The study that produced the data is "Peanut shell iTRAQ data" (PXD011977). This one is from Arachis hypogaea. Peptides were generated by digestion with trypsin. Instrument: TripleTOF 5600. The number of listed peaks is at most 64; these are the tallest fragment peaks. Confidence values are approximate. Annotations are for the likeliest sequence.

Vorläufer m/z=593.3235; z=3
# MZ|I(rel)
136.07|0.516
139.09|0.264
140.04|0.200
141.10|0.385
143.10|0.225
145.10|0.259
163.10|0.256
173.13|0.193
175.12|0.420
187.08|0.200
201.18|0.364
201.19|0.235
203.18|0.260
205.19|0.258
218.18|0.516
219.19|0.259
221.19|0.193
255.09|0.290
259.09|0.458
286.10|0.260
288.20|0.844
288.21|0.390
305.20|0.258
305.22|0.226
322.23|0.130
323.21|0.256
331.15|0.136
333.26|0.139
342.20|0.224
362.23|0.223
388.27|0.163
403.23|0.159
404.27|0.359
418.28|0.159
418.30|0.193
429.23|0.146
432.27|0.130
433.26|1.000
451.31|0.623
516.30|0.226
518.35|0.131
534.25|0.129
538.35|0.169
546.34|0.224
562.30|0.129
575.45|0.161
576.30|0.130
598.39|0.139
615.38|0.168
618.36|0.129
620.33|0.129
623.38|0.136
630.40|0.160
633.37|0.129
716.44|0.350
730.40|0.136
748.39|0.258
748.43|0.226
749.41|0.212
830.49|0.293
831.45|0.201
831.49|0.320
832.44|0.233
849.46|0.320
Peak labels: y1 at 175.12; y2 at 288.20; internal-LLD at 342.20; y3 at 403.23; internal-SLLD at 429.23; b1 at 433.26; y4 at 516.30; a2 at 518.35; b2 at 546.34; b3-H2O at 615.38; b3 at 633.37; y6 at 716.44; b4-H2O at 730.40; b4 at 748.43; y7 at 830.49; b5-H2O at 831.45; b5-NH3 at 832.44; b5 at 849.46
Best candidate: (itraq8)-QLSDTVNSLLDLR, confident
Monoisotopic mass: 1776.9888 Da
Error: -22.6 ppm
Explained intensity: 33%
Order not fixed by the main ion series: S8-L9